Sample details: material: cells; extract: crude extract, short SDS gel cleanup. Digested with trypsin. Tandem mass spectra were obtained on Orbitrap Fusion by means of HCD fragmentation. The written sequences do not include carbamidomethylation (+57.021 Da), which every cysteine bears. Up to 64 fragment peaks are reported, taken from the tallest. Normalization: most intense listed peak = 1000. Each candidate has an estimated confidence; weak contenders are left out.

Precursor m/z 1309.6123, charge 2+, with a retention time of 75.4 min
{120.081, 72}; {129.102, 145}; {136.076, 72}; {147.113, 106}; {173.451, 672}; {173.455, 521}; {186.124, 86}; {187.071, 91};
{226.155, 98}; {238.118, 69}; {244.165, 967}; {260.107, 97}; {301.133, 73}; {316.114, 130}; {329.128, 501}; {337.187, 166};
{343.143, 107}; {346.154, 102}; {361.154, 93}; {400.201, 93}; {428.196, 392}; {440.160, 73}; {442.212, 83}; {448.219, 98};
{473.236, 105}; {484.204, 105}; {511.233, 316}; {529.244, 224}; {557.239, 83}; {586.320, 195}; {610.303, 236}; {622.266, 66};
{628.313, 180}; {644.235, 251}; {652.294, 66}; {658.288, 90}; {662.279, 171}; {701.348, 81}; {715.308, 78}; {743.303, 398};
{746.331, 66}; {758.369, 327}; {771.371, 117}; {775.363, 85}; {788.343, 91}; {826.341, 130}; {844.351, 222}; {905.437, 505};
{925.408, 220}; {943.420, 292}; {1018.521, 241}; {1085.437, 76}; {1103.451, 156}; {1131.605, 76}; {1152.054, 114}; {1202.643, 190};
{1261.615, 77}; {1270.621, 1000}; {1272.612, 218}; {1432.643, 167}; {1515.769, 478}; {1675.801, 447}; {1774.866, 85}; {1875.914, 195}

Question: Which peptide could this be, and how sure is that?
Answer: GEEPACVTVCPTDALIFGDLNDPK (confident, 99%)

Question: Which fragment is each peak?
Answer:
mz,ion
147.113,y(1) +K
244.165,y(2) +P
473.236,y(4) +ND
586.320,y(5) +L
701.348,y(6) +D
758.369,y(7) +G
905.437,y(8) +F
1018.521,y(9) +I
1131.605,y(10) +L
1202.643,y(11) +A
1515.769,y(14) +PTD
1675.801,y(15) +C
1774.866,y(16) +V
1875.914,y(17) +T
1152.054,y(21)^2+
187.071,b(2) +GE
316.114,b(3) +E
484.204,b(5) +PA
644.235,b(6) +C
743.303,b(7) +V
844.351,b(8) +T
943.420,b(9) +V
1103.451,b(10) +C
129.102,y(1)-18
226.155,y(2)-18
826.341,b(8)-18
925.408,b(9)-18
1085.437,b(10)-18
715.308,a(7)
260.107,CV internal
329.128,PAC internal
343.143,CVT-18 internal
361.154,CVT internal
428.196,PACV internal
529.244,PACVT internal
628.313,PACVTV internal
120.081,Imm-F

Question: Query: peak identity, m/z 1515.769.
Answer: For m/z 1515.769, the assignment is y(14): the last 14 residues (PTDALIFGDLNDPK), charge 1+.

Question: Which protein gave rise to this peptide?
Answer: Polysulfide reductase, subunit B (psrB, A0AA86DYQ1, Sulfurospirillum multivorans), residues 130 to 153.